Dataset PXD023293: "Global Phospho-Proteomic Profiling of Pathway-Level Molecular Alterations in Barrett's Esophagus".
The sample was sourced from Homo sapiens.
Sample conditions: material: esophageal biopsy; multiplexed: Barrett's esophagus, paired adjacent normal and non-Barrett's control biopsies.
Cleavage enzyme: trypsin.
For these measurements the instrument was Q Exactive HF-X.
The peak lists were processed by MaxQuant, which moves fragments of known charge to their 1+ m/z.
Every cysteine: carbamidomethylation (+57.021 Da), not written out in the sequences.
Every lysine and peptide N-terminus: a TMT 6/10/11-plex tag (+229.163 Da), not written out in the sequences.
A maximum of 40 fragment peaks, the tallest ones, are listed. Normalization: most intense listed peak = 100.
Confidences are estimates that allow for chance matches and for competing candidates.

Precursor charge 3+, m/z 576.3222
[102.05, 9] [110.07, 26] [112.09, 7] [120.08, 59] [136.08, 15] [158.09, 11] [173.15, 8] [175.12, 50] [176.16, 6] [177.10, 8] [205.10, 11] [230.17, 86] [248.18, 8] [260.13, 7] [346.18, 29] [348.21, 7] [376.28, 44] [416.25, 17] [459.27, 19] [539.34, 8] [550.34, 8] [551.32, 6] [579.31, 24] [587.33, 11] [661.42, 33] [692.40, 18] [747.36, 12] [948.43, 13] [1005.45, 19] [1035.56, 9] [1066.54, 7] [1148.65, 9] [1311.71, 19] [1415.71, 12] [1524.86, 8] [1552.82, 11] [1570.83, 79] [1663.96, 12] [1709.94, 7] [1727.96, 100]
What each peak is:
y1 175.12
y3 661.42
y7 1035.56
y8 1148.65
y9 1311.71
b1 416.25
b2 579.31
b3 692.40
b7 1066.54
y1-NH3 158.09
a2 551.32
int(ATS) 260.13
imm E 102.05
imm R-NH3 112.09
imm Y 136.08
intact tag 230.17
Putative peptide: WYLATSDKER
P(correct): 99%
Modifications: only the fixed ones; Mass error: -0.5 ppm; Explained intensity: 38%; Backbone bonds with an ion: 5 of 9; From protein: AP-1 complex subunit sigma-1A (AP1S1, P61966); Residues: 19-28; Taxon: Homo sapiens; Observed mass: 1725.945 Da; Order not fixed by the main ion series: A4-D7, K8-E9